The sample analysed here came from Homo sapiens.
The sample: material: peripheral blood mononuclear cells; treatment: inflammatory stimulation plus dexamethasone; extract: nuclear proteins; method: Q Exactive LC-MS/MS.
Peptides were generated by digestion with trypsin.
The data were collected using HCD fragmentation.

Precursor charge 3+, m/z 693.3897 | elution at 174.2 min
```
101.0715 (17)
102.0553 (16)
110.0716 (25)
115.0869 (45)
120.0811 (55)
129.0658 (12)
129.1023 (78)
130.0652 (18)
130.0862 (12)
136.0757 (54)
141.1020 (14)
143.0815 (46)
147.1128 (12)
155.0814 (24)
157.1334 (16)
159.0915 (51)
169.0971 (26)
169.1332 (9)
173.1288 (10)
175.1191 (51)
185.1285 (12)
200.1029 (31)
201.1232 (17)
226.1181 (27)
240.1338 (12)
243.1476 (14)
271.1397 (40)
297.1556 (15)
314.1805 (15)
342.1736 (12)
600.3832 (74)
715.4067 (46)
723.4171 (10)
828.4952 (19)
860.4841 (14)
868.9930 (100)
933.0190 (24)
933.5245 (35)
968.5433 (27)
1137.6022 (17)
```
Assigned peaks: 101.0715: int. AG-28; 102.0553: imm(E); 115.0869: a2; 129.0658: int. AG; 141.1020: int. AP-28; 143.0815: b2; 155.0814: int. PG; 157.1334: int. AL-28; 159.0915: imm(W); 169.0971: int. AP; 175.1191: y1; 185.1285: int. AL; 200.1029: int. AAG; 226.1181: int. GAP; 271.1397: b4; 297.1556: int. AGAP; 314.1805: a5; 342.1736: b5; 600.3832: y6; 715.4067: y7; 828.4952: y8; 860.4841: y16-17^2+; 868.9930: y16^2+; 933.0190: y18^2+; 933.5245: y18^2+ isotope; 968.5433: y19^2+
Top hit: AAAGAPGVRAELWLDGALLAR (90%)
Modified residues: none
Molecular formula: C93H152N28O26
Calculated monoisotopic mass: 2077.1433 Da
Backbone bonds with an ion: 8 of 20
Protein match: RAS protein activator like-3 (RASAL3, Q86YV0)
Protein positions: 319-339
Taxon: Homo sapiens
Order not shown by the fragments: P6-W13, G16-A20